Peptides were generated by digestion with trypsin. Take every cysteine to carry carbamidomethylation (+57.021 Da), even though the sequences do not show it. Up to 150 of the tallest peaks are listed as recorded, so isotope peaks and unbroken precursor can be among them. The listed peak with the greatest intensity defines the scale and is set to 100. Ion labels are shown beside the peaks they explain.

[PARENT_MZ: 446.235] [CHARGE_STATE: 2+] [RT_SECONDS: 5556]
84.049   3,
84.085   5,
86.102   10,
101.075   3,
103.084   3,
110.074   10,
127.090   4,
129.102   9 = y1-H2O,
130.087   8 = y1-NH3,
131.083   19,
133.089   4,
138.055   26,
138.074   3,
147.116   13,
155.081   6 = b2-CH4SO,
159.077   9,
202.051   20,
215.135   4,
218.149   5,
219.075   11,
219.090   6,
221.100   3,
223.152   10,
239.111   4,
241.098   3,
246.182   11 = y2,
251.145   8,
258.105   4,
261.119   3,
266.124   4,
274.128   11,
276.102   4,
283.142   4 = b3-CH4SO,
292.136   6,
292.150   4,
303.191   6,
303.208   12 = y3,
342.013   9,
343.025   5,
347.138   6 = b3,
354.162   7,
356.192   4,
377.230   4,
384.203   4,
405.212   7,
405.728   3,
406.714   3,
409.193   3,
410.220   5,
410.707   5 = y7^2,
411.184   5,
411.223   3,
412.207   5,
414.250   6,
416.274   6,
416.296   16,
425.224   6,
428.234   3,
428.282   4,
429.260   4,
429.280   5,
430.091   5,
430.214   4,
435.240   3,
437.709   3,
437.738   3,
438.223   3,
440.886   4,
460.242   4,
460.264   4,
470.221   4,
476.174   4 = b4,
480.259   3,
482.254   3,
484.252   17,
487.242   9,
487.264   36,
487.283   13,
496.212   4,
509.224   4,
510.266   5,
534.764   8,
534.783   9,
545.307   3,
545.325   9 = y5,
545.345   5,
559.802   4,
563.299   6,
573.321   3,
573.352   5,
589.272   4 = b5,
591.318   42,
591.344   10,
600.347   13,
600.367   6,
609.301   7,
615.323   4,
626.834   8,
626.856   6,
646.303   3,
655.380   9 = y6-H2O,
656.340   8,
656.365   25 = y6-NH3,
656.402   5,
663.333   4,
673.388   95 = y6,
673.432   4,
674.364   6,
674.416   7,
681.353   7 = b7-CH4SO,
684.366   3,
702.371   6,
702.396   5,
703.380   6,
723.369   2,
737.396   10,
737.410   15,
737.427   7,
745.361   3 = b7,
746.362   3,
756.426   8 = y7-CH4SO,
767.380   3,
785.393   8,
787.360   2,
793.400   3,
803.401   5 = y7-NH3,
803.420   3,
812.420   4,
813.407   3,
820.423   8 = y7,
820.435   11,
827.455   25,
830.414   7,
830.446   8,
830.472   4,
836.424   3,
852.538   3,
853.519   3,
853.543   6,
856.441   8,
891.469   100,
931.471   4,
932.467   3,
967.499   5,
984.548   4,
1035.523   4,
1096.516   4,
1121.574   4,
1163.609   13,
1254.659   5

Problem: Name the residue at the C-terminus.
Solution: Residue: lysine (K).

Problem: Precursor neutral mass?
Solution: The calculation (m/z − 1.00728) × 2 returns 890.455 Da.

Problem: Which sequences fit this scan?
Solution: AM(ox)QEIGVK
Confidence: 98%

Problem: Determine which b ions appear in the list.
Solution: b3, b4, b5 and b7.